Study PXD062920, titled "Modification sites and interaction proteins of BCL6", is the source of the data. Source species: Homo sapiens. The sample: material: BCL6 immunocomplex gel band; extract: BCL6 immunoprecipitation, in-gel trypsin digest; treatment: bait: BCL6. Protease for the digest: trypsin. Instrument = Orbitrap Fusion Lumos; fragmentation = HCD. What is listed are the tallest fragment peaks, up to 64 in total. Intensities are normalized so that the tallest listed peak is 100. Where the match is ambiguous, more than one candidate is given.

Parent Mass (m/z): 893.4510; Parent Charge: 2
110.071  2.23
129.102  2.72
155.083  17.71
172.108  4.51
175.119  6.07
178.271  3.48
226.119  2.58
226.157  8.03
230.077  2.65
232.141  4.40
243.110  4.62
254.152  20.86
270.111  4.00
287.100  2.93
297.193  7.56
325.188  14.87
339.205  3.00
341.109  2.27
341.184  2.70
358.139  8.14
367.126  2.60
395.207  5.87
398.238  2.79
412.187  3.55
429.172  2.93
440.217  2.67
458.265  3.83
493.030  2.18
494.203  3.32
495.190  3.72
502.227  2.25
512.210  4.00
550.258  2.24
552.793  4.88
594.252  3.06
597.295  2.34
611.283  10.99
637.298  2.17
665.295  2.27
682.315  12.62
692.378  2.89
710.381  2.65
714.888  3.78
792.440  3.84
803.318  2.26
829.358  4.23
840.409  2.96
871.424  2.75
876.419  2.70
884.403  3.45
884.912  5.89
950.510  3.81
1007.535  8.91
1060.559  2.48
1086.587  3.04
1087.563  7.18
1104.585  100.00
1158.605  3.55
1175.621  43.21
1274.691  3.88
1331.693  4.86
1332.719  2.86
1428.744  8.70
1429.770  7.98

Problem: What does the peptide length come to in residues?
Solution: Number of residues: 20.

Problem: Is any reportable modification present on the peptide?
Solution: No reportable modification.

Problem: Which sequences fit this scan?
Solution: AGNDPGVAPGGTGGGLLYGR
Match probability: 0.99

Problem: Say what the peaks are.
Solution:
m/z 155.08: int PG
m/z 175.12: y1
m/z 226.12: int APG
m/z 230.08: int ND
m/z 232.14: y2
m/z 243.11: b3
m/z 254.15: int PGV
m/z 270.11: int DPG
m/z 287.10: int GND
m/z 325.19: int PGVA
m/z 341.11: b4-17
m/z 358.14: b4
m/z 395.21: y3
m/z 494.20: b6-18
m/z 495.19: b6-17
m/z 512.21: b6
m/z 552.79: y12^2+
m/z 594.25: b7-17
m/z 611.28: b7
m/z 665.30: b8-17
m/z 682.32: b8
m/z 714.89: y16^2+
m/z 792.44: y8
m/z 950.51: y10
m/z 1007.54: y11
m/z 1086.59: y12-18
m/z 1087.56: y12-17
m/z 1104.59: y12
m/z 1158.61: y13-17
m/z 1175.62: y13
m/z 1274.69: y14
m/z 1331.69: y15
m/z 1428.74: y16

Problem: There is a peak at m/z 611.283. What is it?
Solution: At m/z 611.283 the ion is b7, which denotes the first 7 residues (AGNDPGV), charge 1+.

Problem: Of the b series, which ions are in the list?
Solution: b3, b4, b6, b7 and b8.